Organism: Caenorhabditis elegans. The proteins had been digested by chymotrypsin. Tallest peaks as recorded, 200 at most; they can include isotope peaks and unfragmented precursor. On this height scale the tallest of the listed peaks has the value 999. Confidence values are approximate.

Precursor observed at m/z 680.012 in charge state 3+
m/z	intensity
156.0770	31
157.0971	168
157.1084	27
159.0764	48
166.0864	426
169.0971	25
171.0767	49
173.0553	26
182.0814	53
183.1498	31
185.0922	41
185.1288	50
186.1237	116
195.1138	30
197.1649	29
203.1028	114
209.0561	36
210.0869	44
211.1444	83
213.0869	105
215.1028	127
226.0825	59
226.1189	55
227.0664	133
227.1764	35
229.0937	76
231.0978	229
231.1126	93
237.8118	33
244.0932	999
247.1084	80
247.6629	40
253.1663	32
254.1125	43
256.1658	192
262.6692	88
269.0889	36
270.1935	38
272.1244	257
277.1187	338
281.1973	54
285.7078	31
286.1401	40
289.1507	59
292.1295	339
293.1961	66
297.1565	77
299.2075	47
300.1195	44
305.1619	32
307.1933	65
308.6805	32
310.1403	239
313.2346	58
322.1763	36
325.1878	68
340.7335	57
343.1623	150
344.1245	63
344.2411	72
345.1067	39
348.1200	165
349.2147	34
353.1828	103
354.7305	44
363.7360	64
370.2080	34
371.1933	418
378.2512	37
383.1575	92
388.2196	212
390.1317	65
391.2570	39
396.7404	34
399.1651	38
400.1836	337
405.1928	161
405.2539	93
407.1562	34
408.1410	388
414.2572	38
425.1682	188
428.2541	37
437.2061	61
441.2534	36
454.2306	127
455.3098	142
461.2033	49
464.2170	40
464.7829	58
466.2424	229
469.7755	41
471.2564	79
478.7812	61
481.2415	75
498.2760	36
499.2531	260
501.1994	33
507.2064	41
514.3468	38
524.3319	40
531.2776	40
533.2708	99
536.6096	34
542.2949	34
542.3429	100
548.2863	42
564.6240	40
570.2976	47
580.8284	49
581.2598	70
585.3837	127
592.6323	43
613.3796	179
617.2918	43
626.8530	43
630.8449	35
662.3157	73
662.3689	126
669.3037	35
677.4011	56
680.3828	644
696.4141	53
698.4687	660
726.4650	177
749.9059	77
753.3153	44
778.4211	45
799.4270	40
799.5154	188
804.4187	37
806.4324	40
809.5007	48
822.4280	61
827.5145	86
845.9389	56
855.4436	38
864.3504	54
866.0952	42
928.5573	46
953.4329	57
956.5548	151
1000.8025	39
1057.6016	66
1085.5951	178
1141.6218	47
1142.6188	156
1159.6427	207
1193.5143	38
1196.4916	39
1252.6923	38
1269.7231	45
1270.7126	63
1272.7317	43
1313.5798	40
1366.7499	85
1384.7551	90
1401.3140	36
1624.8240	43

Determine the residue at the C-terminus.
Phenylalanine (F).

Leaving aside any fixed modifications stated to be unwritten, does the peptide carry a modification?
No, none to report.

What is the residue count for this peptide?
The peptide has 19 residues.

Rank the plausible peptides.
RIGKSALTEEGKNNGSTEF, probability 0.99

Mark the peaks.
166.0864: y1 | 953.4329: y9 | 270.1935: b2 | 455.3098: b4 | 542.3429: b5 | 613.3796: b6 | 307.1933: b6²⁺ | 726.4650: b7 | 363.7360: b7²⁺ | 827.5145: b8 | 414.2572: b8²⁺ | 956.5548: b9 | 478.7812: b9²⁺ | 1085.5951: b10 | 1142.6188: b11 | 1270.7126: b12 | 1384.7551: b13 | 749.9059: b14²⁺ | 778.4211: b15²⁺ | 277.1187: y2-H2O | 1193.5143: y11-H2O | 253.1663: b2-NH3 | 524.3319: b5-H2O | 262.6692: b5-H2O²⁺ | 354.7305: b7-H2O²⁺ | 809.5007: b8-H2O | 405.2539: b8-H2O²⁺ | 469.7755: b9-H2O²⁺ | 1252.6923: b12-H2O | 626.8530: b12-H2O²⁺ | 1366.7499: b13-H2O | 514.3468: a5 | 585.3837: a6 | 698.4687: a7 | 799.5154: a8 | 928.5573: a9 | 1057.6016: a10 | 299.2075: internal IGK

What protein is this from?
Large ribosomal subunit protein uL3 (rpl-3, P50880), residues 286 to 304.